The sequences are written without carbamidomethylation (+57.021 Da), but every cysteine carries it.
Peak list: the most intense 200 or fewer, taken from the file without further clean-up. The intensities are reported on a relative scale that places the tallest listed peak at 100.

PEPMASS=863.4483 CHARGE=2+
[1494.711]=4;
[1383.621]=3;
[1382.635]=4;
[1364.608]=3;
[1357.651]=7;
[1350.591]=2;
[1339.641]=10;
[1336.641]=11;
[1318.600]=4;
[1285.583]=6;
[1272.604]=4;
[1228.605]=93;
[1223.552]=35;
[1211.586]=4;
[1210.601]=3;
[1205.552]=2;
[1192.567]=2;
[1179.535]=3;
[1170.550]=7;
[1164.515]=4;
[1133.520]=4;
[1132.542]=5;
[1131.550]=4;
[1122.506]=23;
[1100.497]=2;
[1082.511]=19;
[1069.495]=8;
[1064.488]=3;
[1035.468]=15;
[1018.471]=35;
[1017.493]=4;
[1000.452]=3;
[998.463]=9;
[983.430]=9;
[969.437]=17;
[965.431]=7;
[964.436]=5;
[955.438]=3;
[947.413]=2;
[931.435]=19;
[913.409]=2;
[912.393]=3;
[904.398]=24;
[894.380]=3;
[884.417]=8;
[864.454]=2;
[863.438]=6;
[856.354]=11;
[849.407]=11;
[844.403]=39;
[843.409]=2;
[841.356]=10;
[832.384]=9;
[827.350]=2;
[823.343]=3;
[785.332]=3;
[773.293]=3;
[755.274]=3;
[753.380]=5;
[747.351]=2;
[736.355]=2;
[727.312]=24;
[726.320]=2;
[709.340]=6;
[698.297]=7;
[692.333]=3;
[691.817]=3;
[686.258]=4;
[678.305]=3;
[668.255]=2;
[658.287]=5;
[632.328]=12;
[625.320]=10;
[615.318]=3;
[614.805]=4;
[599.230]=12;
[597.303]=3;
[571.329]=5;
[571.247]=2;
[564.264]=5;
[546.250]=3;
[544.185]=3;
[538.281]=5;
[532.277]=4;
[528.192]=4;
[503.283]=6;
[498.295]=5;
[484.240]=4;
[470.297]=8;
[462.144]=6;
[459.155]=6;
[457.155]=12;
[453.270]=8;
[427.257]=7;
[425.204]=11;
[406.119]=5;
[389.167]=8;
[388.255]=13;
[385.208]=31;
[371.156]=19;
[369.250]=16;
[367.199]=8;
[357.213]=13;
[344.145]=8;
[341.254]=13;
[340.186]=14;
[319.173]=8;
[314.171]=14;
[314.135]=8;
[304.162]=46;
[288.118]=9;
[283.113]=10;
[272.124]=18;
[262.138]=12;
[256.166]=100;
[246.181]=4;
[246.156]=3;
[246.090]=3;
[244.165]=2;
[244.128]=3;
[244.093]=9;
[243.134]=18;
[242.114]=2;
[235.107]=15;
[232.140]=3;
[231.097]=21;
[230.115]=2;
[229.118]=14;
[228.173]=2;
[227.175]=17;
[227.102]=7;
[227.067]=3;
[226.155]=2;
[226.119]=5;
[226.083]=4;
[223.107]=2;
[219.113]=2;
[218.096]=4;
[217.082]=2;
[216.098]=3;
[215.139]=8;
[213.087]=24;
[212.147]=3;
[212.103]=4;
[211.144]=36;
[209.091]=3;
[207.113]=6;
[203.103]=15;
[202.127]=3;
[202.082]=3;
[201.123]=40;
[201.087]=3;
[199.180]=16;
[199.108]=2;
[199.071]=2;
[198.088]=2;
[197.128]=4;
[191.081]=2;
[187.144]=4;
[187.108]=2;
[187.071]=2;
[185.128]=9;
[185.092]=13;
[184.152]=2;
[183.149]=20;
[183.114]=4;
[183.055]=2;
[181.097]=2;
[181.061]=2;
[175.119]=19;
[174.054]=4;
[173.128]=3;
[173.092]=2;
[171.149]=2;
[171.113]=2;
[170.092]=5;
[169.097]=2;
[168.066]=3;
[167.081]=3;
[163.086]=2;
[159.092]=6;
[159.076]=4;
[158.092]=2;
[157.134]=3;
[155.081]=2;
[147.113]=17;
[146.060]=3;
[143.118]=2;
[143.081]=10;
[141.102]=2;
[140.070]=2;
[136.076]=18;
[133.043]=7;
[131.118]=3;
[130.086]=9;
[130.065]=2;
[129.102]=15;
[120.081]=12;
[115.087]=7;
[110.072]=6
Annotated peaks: 147.113 y1 +K | 246.181 y2 +V | 388.255 y4 +AA | 503.283 y5 +D | 632.328 y6 +E | 747.351 y7 +D | 844.403 y8 +P | 931.435 y9 +S | 1018.471 y10 +S | 1131.550 y11 +L | 1228.605 y12 +P | 614.805 y12 2+ | 1357.651 y13 +E | 143.081 b2 +AA | 256.166 b3 +L | 369.250 b4 +L | 498.295 b5 +E | 129.102 y1-H2O | 130.086 y1-NH3 | 1000.452 y10-H2O | 1210.601 y12-H2O | 1211.586 y12-NH3 | 1339.641 y13-H2O | 115.087 a2 | 228.173 a3 | 341.254 a4 | 470.297 a5 | 272.124 int SSP | 340.186 int LEP | 385.208 int PLSS | 427.257 int ALLE | 453.270 int LLEP | 457.155 int PDED | 528.192 int PDEDA | 599.230 int PDEDAA
Candidate: AALLEPLSSPDEDAAVK (secure)
Modified residues: none
Chemical formula: C75H124N18O28
Calculated monoisotopic mass: 1724.8832 Da
Error: -0.7 ppm
Observed mass: 1724.882 Da
Peptide ends: one end was not made by the enzyme
Residues the ladder does not order: none

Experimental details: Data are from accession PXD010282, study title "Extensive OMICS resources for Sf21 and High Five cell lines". Species listed for the study: Spodoptera frugiperda and Trichoplusia ni. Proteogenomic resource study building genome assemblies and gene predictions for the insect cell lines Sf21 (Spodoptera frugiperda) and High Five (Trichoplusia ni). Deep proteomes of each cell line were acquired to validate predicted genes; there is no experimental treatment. Sample conditions: strain: Sf21; material: cells; extract: tryptic peptides, high pH reversed-phase prefractionated; method: MaxQuant Andromeda peak list, HCD FTMS. Peptides were generated by digestion with trypsin. The peak lists were processed by MaxQuant, which moves fragments of known charge to their 1+ m/z.